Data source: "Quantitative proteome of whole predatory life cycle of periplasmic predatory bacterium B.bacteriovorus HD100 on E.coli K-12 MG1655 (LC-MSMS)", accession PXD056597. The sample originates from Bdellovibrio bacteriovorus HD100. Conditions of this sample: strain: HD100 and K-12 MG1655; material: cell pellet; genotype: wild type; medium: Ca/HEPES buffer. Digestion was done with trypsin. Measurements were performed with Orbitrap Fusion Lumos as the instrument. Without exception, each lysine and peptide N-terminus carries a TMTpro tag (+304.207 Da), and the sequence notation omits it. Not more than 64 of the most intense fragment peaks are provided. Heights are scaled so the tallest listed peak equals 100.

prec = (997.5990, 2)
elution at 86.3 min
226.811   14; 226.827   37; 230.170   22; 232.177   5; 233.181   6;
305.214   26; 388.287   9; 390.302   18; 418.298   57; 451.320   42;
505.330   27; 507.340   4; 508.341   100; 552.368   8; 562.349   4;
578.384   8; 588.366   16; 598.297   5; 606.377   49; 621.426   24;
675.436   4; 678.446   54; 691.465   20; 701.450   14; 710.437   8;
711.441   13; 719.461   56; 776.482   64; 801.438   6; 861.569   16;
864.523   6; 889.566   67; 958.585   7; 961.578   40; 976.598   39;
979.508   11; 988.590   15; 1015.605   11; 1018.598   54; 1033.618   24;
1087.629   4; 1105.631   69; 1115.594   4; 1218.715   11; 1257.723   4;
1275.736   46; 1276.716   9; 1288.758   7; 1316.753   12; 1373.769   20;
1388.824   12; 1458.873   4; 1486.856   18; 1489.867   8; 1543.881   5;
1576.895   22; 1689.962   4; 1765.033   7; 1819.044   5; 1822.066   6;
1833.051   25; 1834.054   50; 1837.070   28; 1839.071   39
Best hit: LSTIGISGPWGIGK - 99%
PTMs: only the fixed ones; Molecular formula: C80[13C]14H154N18[15N]4O24; Theoretical neutral mass: 1993.1857 Da; Share of listed intensity explained: 76%; Protein match: KAP NTPase domain-containing protein (Bd0194, Q6MR98); Protein positions: 167-180; Protein's organism: Bdellovibrio bacteriovorus
Peak annotations:
tag ion	305.214
a1	390.302
b1	418.298
y1	451.320
b2	505.330
y2	508.341
a3	578.384
b3-H2O	588.366
b3	606.377
y3	621.426
y4	678.446
a4	691.465
b4-H2O	701.450
b4	719.461
b5	776.482
a6	861.569
y5	864.523
b6	889.566
b7-H2O	958.585
y6	961.578
b7	976.598
precursor-H2O^2	988.590
b8-H2O	1015.605
y7	1018.598
b8	1033.618
y8-H2O	1087.629
y8	1105.631
y9	1218.715
y10-H2O	1257.723
y10	1275.736
a10	1288.758
b10	1316.753
b11	1373.769
y11	1388.824
b12	1486.856
y12	1489.867
b13	1543.881
y13	1576.895